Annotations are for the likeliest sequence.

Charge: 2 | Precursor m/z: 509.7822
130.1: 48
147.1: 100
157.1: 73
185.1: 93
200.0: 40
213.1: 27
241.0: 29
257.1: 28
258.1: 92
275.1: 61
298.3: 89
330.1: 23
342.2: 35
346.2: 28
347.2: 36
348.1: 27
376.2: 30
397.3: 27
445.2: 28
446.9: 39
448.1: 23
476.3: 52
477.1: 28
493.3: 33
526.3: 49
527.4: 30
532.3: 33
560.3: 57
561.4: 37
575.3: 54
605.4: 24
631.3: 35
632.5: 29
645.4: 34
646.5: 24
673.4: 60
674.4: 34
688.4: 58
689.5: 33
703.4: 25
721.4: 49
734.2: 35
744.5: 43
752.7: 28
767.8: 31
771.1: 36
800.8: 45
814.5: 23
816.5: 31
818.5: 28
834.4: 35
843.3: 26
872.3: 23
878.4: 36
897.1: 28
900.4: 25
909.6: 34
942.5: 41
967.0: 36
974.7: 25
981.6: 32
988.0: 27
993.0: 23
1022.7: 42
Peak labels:
m/z 147.1: y_1
m/z 157.1: a_2
m/z 185.1: b_2
m/z 257.1: y_2-H2O
m/z 275.1: y_2
m/z 298.3: b_3
m/z 346.2: y_3
m/z 397.3: b_4
m/z 493.3: y_4
m/z 526.3: b_5
m/z 673.4: b_6
m/z 674.4: b_6 M+1
m/z 703.4: y_6-H2O
m/z 721.4: y_6
m/z 744.5: b_7
m/z 834.4: y_7
First choice: AIIVEFAQQ
Probability correct: 99%
Other contenders: -
Modified residues: none | Calculated mass: 1017.5495 Da | Precursor mass error: +0.3 ppm | Backbone bonds with an ion: 7 of 8 | Protein match: Eukaryotic translation initiation factor 5B (EIF5B, O60841) | Location: 793-801 | Taxon: Homo sapiens | Measured neutral mass: 1017.550 Da | Specificity: one end was not made by the enzyme

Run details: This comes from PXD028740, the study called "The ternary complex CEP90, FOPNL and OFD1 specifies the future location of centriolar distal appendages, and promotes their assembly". The sample material stems from Homo sapiens. Conditions of this sample: strain: HEK293 Flp-In T-REx; material: centrosome-nucleus complexes; extract: streptavidin pull-down (BioID). The proteins underwent trypsin digestion. Instrument and fragmentation method: Orbitrap Fusion, CID. The fragment scans are low resolution (about ±0.5 m/z).